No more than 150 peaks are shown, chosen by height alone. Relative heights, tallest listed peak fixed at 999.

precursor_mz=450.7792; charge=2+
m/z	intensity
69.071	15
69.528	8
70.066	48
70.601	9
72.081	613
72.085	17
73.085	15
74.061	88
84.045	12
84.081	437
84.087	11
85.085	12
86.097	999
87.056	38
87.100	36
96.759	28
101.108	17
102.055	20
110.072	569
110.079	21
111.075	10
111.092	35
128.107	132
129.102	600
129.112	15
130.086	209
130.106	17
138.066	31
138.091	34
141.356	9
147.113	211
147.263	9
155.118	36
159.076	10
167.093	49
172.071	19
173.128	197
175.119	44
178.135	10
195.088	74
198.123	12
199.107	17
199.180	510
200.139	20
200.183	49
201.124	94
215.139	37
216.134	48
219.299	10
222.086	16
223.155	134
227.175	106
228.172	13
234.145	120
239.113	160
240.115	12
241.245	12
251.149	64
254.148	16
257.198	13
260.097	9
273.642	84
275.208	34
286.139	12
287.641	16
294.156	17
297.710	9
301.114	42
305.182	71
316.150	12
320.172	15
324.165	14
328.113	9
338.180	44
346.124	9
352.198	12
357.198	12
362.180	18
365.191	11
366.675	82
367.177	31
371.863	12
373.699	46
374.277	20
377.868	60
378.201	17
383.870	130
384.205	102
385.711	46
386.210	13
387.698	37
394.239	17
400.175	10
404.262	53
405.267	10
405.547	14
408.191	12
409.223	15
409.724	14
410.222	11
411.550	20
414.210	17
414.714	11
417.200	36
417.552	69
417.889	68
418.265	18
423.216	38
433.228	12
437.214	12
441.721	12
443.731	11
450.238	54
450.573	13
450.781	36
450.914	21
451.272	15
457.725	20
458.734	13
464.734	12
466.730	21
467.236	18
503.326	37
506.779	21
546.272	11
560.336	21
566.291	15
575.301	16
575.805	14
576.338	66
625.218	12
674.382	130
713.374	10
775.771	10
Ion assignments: y1 (147.11), y2 (275.21), y3 (374.28), y5 (560.34), y6 (674.38), y7^2+ (394.24), b2 (227.18), y1-18 (129.10), y1-17 (130.09), y2-18 (257.20), a2 (199.18), precursor^2+ (450.78), internal GEV (286.14), internal NGE (301.11), Imm-V (72.08), Imm-E-18 (84.05), Imm-K-17 (84.08), Imm-L/I (86.10), Imm-N (87.06), Imm-K (101.11), Imm-E (102.06), Imm-V isotope (73.09), Imm-K-17 isotope (85.09), Imm-L/I isotope (87.10), y1-18 isotope (130.11), a2 isotope (200.18)
Putative peptide: LINGEVKK, probability 99%
Formula: C40H73N11O12
Share of listed intensity explained: 51%
Bonds covered: 6 of 7
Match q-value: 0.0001
Protein: Large ribosomal subunit protein eL14 (TRIADDRAFT_37572, B3RVP0)
Residues: 123-130
Measured neutral mass: 899.544 Da
Likely co-fragmented peptide: VTHIEGHGTIASK, 3+, precursor 450.58. Ions: b2 (201.12), y2 (234.15), y3 (305.18), b3 (338.18), y4 (418.27), y6 (576.34)

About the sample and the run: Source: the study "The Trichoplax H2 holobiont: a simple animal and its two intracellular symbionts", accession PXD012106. Organism: Trichoplax sp. H2. Experimental condition: material: whole animals. The protease here was trypsin. Instrument = Q Exactive; fragmentation = HCD.